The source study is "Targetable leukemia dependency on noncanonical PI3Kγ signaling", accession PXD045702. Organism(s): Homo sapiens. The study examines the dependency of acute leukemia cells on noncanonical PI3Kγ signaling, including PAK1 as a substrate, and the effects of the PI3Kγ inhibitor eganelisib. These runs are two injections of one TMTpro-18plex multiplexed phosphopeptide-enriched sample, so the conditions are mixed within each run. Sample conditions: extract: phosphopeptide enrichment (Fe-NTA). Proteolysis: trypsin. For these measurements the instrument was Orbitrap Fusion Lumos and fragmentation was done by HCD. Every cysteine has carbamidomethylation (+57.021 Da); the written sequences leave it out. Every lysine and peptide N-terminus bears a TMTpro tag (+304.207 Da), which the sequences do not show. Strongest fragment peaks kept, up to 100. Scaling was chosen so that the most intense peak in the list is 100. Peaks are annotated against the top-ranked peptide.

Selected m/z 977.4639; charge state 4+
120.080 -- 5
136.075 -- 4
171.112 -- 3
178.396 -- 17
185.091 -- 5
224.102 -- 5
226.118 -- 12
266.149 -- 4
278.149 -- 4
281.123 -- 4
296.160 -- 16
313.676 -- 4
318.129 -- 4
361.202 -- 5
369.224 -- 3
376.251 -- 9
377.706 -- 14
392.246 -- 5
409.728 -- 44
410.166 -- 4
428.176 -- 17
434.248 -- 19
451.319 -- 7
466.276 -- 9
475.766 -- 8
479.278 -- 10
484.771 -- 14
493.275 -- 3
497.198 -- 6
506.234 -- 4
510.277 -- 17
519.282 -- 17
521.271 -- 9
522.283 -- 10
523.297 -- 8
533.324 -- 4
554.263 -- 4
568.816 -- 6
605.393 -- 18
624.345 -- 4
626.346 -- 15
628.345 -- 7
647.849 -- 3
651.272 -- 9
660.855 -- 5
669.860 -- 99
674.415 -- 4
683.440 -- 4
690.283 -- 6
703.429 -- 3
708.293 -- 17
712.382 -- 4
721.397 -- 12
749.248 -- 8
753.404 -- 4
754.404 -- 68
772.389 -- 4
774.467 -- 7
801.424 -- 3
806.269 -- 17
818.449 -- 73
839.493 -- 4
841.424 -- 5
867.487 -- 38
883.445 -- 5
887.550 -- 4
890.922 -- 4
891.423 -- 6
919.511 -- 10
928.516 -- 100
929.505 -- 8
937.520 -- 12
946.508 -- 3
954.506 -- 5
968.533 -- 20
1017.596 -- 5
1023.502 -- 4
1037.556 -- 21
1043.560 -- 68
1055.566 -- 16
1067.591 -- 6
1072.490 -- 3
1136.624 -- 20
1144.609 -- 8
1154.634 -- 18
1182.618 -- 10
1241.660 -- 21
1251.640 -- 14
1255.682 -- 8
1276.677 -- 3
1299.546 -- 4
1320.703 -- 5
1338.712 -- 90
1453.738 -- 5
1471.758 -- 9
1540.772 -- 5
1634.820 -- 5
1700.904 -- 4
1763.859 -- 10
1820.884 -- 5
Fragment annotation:
369.224  y3
466.276  y4
523.297  y5
624.345  y6
721.397  y7
361.202  y7^2
818.449  y8
409.728  y8^2
946.508  y9
1043.560  y10
522.283  y10^2
1144.609  y11
1241.660  y12
1338.712  y13
669.860  y13^2
1453.738  y14
1540.772  y15
883.445  y18^2
1072.490  y22^2
392.246  b1
479.278  b2
626.346  b3
754.404  b4
867.487  b5
968.533  b6
1055.566  b7
1154.634  b8
1255.682  b9
1471.758  b11
1634.820  b12
1763.859  b13
1820.884  b14
801.424  y8-17
1320.703  y13-18
660.855  y13-18^2
1023.502  y22-98^2
1037.556  b7-18
1136.624  b8-18
839.493  a5
226.118  int(PQ)
278.149  int(PPT-18)
296.160  int(PPT)
318.129  int(TTD)
428.176  int(PGASD)
521.271  int(PPTPQ)
120.080  imm(F)
136.075  imm(Y)
Best match: SSFQITSVTTDYEGPGS(ph)PGASDPPTPQPPTGPPPR
Posterior probability: 99%
Modified residues: phosphorylation on S17 | Formula: C162[13C]7H258N41[15N]2O61P | Monoisotopic mass: 3905.8321 Da | Intensity explained: 63% | Observed mass: 3905.826 Da | Order taken from the database: T10-D11, P15-S17, P18-A20, P33-R35